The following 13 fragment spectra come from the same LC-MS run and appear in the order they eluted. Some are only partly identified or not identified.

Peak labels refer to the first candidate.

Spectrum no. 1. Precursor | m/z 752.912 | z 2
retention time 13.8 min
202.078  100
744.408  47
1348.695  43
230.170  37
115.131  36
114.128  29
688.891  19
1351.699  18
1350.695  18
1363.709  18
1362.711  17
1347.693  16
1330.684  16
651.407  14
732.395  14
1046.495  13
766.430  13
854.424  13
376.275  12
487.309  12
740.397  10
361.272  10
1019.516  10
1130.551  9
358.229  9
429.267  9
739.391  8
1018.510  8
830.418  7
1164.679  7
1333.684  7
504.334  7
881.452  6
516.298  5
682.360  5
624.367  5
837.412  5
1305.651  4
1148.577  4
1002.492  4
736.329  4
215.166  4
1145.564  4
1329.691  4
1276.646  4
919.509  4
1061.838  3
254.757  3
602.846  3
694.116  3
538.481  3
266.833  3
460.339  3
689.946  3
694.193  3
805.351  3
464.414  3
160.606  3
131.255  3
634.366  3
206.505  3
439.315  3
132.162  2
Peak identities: {"y1 +K(tmt)": 376.28, "y2 +Q": 504.33, "y3 +F": 651.41, "y4 +D": 766.43, "y5 +D": 881.45, "y6 +H": 1018.51, "b2 +EK(tmt)": 487.31, "b3 +H": 624.37, "b4 +D": 739.39, "b5 +D": 854.42, "y3-NH3": 634.37, "parent-NH3++": 744.41, "tag ion": 230.17, "y6 13C": 1019.52}
Peptide call: EK(tmt)HDDFQK(tmt)
P(correct): 0.99
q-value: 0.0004

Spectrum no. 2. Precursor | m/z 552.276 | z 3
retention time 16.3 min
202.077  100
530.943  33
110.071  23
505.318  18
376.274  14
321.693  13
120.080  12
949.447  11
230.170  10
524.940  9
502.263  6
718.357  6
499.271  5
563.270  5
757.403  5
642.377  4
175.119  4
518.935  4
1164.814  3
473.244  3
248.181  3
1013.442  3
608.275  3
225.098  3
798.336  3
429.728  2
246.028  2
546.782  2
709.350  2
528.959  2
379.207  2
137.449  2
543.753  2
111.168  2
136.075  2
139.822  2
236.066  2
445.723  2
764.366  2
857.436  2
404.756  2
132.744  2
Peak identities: {"y1 +K(tmt)": 376.27, "y2 +E": 505.32, "y3 +H": 642.38, "y3++": 321.69, "y4 +D": 757.40, "y4++": 379.21, "y5++ +T": 429.73, "y6++ +S": 473.24, "y7++ +F": 546.78, "b3 +(tmt)-GM(ox)E": 563.27, "b7": 1013.44, "b3-CH4SO": 499.27, "b7-CH4SO": 949.45, "parent-CH4SO+++": 530.94, "immonium H": 110.07, "immonium F": 120.08, "tag ion": 230.17}
Peptide call: (tmt)-GM(ox)EFSTDHEK(tmt)
P(correct): 0.99
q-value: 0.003

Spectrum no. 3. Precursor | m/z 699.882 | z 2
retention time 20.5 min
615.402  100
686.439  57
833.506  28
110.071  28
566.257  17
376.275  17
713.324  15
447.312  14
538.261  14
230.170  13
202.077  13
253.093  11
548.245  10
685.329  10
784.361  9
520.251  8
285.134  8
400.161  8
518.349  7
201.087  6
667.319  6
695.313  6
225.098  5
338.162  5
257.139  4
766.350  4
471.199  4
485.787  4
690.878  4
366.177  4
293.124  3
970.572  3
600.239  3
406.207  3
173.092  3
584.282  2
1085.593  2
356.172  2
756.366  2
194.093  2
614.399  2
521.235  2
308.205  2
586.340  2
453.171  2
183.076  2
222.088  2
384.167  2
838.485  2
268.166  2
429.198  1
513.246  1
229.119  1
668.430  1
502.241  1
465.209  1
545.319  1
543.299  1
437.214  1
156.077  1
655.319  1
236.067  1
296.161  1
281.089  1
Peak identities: {"y1 +K(tmt)": 376.28, "y2 +A": 447.31, "y3 +A": 518.35, "y4 +P": 615.40, "y5 +A": 686.44, "y6 +F": 833.51, "y7 +H": 970.57, "y7++": 485.79, "y8 +D": 1085.59, "y8++": 543.30, "b2 +EA": 201.09, "b4 +ID": 429.20, "b5 +H": 566.26, "b6 +F": 713.32, "b7 +A": 784.36, "b2-H2O": 183.08, "b3-H2O": 296.16, "b5-H2O": 548.25, "b6-H2O": 695.31, "b7-H2O": 766.35, "a2": 173.09, "a5": 538.26, "a6": 685.33, "a7": 756.37, "parent-H2O++": 690.88, "int DH-CO": 225.10, "int ID": 229.12, "int DH": 253.09, "int HF-CO": 257.14, "int HF": 285.13, "int HFA": 356.17, "int IDH": 366.18, "int DHF": 400.16, "int AIDH": 437.21, "int DHFA": 471.20, "int IDHF": 513.25, "immonium H": 110.07, "tag ion": 230.17}
Peptide call: EAIDHFAPAAK(tmt)
P(correct): 0.99
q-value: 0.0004

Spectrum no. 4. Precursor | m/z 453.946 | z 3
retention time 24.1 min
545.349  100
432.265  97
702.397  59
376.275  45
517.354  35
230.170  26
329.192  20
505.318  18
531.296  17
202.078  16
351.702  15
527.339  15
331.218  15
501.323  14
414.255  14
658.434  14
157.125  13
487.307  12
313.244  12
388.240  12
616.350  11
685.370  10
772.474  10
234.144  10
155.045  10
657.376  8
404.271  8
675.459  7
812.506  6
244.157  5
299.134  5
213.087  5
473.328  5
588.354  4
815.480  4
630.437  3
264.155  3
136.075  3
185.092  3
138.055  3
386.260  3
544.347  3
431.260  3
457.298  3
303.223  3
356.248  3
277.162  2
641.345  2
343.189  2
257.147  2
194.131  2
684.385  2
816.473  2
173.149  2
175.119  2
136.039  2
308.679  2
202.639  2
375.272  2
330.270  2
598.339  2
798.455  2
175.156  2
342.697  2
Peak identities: {"y1 +K(tmt)": 376.28, "y2 +E": 505.32, "y3 +T(-h2o)": 588.35, "y4 +N": 702.40, "y4++": 351.70, "y5 +I": 815.48, "b1 +(tmt)-T": 331.22, "b2 +T": 432.27, "b3 +I": 545.35, "b4 +I": 658.43, "b5 +N": 772.47, "y2-H2O": 487.31, "y2-H2O++": 244.16, "y4-H2O": 684.39, "y4-NH3": 685.37, "y4-H2O++": 342.70, "y4-NH3++": 343.19, "y5-NH3": 798.46, "b2-H2O": 414.26, "b3-H2O": 527.34, "a1": 303.22, "a2": 404.27, "a3": 517.35, "a4": 630.44, "int T(-h2o)E-CO": 185.09, "int T(-h2o)E": 213.09, "tag ion": 230.17}
Peptide call: (tmt)-TTIINT(-h2o)EK(tmt)
P(correct): 0.85

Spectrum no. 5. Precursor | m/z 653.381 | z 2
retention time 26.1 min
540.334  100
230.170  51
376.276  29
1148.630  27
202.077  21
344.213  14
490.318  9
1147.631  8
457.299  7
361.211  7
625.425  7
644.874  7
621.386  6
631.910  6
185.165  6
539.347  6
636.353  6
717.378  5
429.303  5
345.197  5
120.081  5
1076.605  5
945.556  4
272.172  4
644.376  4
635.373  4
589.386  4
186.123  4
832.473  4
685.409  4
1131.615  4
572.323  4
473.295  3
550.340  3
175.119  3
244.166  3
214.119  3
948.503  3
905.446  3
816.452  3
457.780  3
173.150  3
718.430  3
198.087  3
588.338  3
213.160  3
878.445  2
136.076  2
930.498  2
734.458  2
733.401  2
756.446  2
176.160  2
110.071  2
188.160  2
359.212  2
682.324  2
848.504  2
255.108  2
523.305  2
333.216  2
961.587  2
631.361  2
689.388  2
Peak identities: {"y1 +K(tmt)": 376.28, "y2 +N": 490.32, "y3 +V": 589.39, "y4 +E": 718.43, "y5 +N": 832.47, "y6 +L": 945.56, "b1 +(tmt)-M": 361.21, "b3 +LN": 588.34, "b4 +E": 717.38, "b5 +V": 816.45, "b6 +N": 930.50, "y2-NH3": 473.30, "a1": 333.22, "a4": 689.39, "parent-H2O++": 644.38, "parent-NH3++": 644.87, "tag ion": 230.17}
Peptide call: (tmt)-MLNEVNK(tmt)
P(correct): 0.95
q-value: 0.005

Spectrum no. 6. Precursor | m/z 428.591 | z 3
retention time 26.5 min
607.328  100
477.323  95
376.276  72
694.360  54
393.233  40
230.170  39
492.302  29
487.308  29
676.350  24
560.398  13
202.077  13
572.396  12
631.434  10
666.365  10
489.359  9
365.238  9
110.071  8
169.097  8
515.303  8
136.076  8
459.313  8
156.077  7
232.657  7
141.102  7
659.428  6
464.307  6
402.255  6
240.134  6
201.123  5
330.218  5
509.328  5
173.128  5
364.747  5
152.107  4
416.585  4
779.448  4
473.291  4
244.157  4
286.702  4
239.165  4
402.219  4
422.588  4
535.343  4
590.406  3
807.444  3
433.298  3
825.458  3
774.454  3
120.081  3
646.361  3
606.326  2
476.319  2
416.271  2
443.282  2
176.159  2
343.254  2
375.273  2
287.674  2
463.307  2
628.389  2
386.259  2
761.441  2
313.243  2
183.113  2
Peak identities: {"y1 +K(tmt)": 376.28, "y2 +T": 477.32, "y2++": 239.17, "y3 +L": 590.41, "b1 +(tmt)-Y": 393.23, "b2 +V": 492.30, "b3 +N(deam)": 607.33, "b4 +S": 694.36, "b5 +L": 807.44, "y2-H2O": 459.31, "y3-H2O": 572.40, "y3-H2O++": 286.70, "y4-H2O": 659.43, "y4-H2O++": 330.22, "y5-H2O": 774.45, "b4-H2O": 676.35, "a1": 365.24, "a2": 464.31, "a4": 666.37, "a5": 779.45, "parent-H2O+++": 422.59, "int SL-CO": 173.13, "int SL-H2O": 183.11, "int SL": 201.12, "immonium Y": 136.08, "tag ion": 230.17}
Peptide call: (tmt)-YVN(deam)SLTK(tmt)
P(correct): 0.99
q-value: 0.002

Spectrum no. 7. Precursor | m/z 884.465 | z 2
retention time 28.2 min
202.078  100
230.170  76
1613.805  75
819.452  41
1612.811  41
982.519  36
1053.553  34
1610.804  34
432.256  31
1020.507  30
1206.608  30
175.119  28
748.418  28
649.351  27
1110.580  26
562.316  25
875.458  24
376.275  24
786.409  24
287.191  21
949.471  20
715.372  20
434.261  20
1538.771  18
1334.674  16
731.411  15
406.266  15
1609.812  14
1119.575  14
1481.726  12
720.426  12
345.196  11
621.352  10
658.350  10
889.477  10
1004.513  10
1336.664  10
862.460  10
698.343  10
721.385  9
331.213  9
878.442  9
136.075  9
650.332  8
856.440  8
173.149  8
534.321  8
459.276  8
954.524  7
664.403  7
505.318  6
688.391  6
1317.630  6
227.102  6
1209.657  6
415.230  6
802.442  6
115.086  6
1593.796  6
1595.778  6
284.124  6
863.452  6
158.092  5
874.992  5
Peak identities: {"y1 +R": 175.12, "y3 +GV": 331.21, "y4 +T": 432.26, "y6 +PE": 658.35, "y7 +G": 715.37, "y8 +A": 786.41, "y9 +Y": 949.47, "y10 +A": 1020.51, "y11 +V": 1119.58, "y12 +S": 1206.61, "y13 +Q": 1334.67, "y14 +F": 1481.73, "b1 +(tmt)-G": 287.19, "b2 +F": 434.26, "b3 +Q": 562.32, "b4 +S": 649.35, "b5 +V": 748.42, "b6 +A": 819.45, "b7 +Y": 982.52, "b8 +A": 1053.55, "b9 +G": 1110.58, "b11 +PE": 1336.66, "b14 +TGV": 1593.80, "y1-NH3": 158.09, "y4-NH3": 415.23, "y7-NH3": 698.34, "y13-NH3": 1317.63, "a2": 406.27, "a3": 534.32, "a4": 621.35, "a5": 720.43, "a7": 954.52, "parent-H2O++": 875.46, "int PE": 227.10, "int GPE": 284.12, "immonium Y": 136.08, "tag ion": 230.17}
Peptide call: (tmt)-GFQSVAYAGPETGVR
P(correct): 0.99
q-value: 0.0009

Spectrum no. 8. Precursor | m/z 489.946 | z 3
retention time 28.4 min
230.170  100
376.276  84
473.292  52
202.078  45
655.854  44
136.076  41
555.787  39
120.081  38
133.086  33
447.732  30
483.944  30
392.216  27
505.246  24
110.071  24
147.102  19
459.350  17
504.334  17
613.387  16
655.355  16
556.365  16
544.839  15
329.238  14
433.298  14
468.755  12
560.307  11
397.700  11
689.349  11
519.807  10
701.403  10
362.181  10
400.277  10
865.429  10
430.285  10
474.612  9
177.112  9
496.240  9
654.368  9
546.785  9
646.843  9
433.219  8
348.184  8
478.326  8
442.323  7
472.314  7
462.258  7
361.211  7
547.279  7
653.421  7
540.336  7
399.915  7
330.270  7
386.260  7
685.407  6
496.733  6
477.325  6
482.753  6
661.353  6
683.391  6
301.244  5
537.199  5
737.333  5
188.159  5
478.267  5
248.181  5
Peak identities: none made
Peptide call: not identified

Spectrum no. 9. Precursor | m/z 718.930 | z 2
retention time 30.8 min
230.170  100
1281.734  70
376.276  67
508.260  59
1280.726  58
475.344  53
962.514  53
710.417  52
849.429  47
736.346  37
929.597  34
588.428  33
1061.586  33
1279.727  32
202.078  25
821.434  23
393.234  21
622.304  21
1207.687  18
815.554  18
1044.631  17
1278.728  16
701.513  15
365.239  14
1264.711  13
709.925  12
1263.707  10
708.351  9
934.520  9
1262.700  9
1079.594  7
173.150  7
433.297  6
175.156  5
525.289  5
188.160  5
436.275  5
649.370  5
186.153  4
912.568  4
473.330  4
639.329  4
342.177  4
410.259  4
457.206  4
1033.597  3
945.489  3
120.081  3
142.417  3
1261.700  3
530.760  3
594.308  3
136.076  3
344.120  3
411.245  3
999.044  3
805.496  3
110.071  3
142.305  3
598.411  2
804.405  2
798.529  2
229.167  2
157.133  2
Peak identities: {"y1 +K(tmt)": 376.28, "y2 +V": 475.34, "y3 +I": 588.43, "y4 +L": 701.51, "y5 +N": 815.55, "y6 +N": 929.60, "y7 +N(deam)": 1044.63, "b1 +(tmt)-Y": 393.23, "b2 +N(deam)": 508.26, "b3 +N": 622.30, "b4 +N": 736.35, "b5 +L": 849.43, "b6 +I": 962.51, "b7 +V": 1061.59, "y5-NH3": 798.53, "y6-NH3": 912.57, "b6-NH3": 945.49, "a1": 365.24, "a3": 594.31, "a4": 708.35, "a5": 821.43, "a6": 934.52, "parent-H2O++": 709.93, "parent-NH3++": 710.42, "int NNL": 342.18, "int N(deam)NN": 344.12, "int N(deam)NNL": 457.21, "immonium Y": 136.08, "tag ion": 230.17}
Peptide call: (tmt)-YN(deam)NNLIVK(tmt)
P(correct): 0.99
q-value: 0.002

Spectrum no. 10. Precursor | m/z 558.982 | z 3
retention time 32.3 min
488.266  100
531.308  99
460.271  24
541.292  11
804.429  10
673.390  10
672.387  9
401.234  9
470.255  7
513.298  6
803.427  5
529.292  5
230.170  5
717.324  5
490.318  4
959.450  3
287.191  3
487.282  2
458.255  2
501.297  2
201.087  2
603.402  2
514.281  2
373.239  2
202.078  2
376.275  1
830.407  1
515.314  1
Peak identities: {"y1 +K(tmt)": 376.28, "y2 +N": 490.32, "y3 +L": 603.40, "b4": 717.32, "b5 +I": 830.41, "b6 +E": 959.45, "tag ion": 230.17}
Peptide call: (tmt)-DQEDIELLNK(tmt)
P(correct): 0.90
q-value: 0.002

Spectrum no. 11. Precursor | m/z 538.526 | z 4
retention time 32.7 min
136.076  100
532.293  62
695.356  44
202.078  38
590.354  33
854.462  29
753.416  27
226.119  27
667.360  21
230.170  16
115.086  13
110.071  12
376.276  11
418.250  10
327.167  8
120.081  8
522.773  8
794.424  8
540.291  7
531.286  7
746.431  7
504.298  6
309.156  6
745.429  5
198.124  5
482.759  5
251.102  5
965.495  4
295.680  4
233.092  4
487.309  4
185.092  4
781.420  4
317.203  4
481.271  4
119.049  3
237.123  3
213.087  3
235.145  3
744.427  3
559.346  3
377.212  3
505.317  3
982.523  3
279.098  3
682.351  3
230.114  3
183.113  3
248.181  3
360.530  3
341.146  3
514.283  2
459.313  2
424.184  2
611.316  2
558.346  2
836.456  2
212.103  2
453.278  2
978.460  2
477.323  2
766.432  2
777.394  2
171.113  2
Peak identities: {"y1 +K(tmt)": 376.28, "y2 +T(-h2o)": 459.31, "y3 +M": 590.35, "y3++": 295.68, "y4 +Y": 753.42, "y4++": 377.21, "y5 +T": 854.46, "y6 +Q": 982.52, "y7++ +P": 540.29, "b1 +(tmt)-S": 317.20, "b2 +T": 418.25, "b3 +N": 532.29, "b4 +Y": 695.36, "b5 +V": 794.42, "y5-H2O": 836.46, "y6-NH3": 965.50, "y6-H2O++": 482.76, "y7-H2O++": 531.29, "b3-H2O": 514.28, "b5-NH3": 777.39, "a3": 504.30, "a4": 667.36, "a5": 766.43, "int DP-CO": 185.09, "int PQ-CO": 198.12, "int QT-H2O": 212.10, "int DP": 213.09, "int PQ": 226.12, "int QT": 230.11, "int YD-CO": 251.10, "int YD": 279.10, "int PQT-H2O": 309.16, "int PQT": 327.17, "int DPQ": 341.15, "immonium Y": 136.08, "tag ion": 230.17}
Peptide call: (tmt)-STNYVYDPQTYMT(-h2o)K(tmt)
P(correct): 0.55

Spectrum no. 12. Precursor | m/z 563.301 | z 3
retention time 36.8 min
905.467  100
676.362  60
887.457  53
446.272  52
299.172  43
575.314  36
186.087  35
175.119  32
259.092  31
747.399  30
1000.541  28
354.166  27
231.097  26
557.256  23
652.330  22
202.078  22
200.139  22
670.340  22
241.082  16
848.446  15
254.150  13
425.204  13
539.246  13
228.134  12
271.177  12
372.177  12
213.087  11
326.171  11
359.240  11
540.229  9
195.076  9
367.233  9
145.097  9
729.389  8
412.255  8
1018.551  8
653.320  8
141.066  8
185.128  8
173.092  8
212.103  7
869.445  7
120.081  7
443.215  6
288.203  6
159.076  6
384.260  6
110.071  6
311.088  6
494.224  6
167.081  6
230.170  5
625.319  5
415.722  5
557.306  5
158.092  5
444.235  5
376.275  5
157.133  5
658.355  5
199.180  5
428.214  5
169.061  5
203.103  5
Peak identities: {"y1 +R": 175.12, "y2 +I": 288.20, "y3 +A": 359.24, "y4 +S": 446.27, "y5 +E": 575.31, "y6 +T": 676.36, "y7 +A": 747.40, "y8 +T": 848.45, "y9 +G": 905.47, "y10 +I": 1018.55, "b2 +EE": 259.09, "b3 +I": 372.18, "b4 +A": 443.22, "b5 +N": 557.26, "b6 +I": 670.34, "y1-NH3": 158.09, "y2-NH3": 271.18, "y6-H2O": 658.36, "y7-H2O": 729.39, "y8-H2O++": 415.72, "y9-H2O": 887.46, "y9-H2O++": 444.24, "y10-H2O": 1000.54, "b2-H2O": 241.08, "b3-H2O": 354.17, "b4-H2O": 425.20, "b5-H2O": 539.25, "b5-NH3": 540.23, "b6-H2O": 652.33, "b6-NH3": 653.32, "a2": 231.10, "int GT-H2O": 141.07, "int TA-CO": 145.10, "int IA-CO": 157.13, "int GT": 159.08, "int TA": 173.09, "int IA": 185.13, "int AN": 186.09, "int NI-CO": 200.14, "int NI": 228.13, "int IAN": 299.17, "int IANI": 412.26, "int EIAN": 428.21}
Peptide call: EEIANIIGTATESAIR
P(correct): 0.99
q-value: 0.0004

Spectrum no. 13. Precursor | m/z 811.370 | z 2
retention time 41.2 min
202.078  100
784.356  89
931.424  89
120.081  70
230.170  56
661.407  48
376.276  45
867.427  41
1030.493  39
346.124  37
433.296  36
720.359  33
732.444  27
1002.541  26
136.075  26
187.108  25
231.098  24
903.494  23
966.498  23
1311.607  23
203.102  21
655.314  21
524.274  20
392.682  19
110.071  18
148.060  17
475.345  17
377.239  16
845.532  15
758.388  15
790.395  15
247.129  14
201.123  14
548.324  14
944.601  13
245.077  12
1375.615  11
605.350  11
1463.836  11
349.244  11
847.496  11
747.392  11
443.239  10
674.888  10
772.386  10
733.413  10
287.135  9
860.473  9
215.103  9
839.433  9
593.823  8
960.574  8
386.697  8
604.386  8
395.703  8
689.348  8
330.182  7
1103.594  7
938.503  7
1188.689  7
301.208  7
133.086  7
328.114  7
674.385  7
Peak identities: {"y1 +E": 148.06, "y2 +V": 247.13, "b1 +(tmt)-F": 377.24, "b2 +M(ox)": 524.27, "b3 +M": 655.31, "b4 +E": 784.36, "b5 +F": 931.42, "b6 +V": 1030.49, "b9 +TED": 1375.62, "b4-CH4SO": 720.36, "b5-CH4SO": 867.43, "b6-CH4SO": 966.50, "b9-CH4SO": 1311.61, "a1": 349.24, "int TED-H2O": 328.11, "int TED": 346.12, "immonium F": 120.08, "tag ion": 230.17}
Peptide call: (tmt)-FM(ox)MEFVTEDVE
P(correct): 0.98
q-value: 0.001

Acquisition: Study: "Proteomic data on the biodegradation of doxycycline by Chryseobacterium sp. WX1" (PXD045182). This sample is of Chryseobacterium sp. P567 origin. Conditions of this sample: strain: WX1; material: cells; time: 24 h; medium: doxycycline degradation medium. Proteins were cut into peptides with trypsin. Note that the data were acquired on Orbitrap Exploris 480 with HCD fragmentation.